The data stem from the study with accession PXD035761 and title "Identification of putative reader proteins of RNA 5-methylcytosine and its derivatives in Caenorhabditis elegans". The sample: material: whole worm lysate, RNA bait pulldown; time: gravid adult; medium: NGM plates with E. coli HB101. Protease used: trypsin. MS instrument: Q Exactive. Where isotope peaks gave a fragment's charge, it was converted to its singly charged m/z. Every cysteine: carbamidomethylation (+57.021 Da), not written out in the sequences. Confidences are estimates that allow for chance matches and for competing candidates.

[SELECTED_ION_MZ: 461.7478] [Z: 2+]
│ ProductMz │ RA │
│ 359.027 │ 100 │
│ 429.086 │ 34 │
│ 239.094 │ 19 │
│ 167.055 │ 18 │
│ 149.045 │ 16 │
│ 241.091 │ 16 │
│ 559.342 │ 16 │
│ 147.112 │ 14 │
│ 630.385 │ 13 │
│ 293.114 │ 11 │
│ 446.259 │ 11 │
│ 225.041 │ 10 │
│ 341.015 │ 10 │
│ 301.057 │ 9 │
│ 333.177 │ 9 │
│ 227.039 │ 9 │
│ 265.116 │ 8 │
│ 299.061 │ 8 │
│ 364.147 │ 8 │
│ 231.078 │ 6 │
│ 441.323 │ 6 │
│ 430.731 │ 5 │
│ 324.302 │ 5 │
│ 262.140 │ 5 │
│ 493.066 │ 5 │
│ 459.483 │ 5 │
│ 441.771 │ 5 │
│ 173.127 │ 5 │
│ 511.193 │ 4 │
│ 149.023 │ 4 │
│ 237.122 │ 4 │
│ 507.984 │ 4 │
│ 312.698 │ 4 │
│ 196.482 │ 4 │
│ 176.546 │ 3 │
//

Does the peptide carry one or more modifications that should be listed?
No modifications to list.

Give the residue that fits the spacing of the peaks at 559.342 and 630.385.
The gap comes to 71.043. The residue that fits is alanine (A), residue mass 71.037.

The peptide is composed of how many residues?
The peptide is 8 residues long.

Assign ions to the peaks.
147.112 (y1) | 446.259 (y4) | 559.342 (y5) | 630.385 (y6) | 293.114 (b2) | 364.147 (b3) | 265.116 (a2)

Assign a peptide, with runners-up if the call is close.
EYAIEAVK 0.95

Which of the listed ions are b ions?
b2 and b3.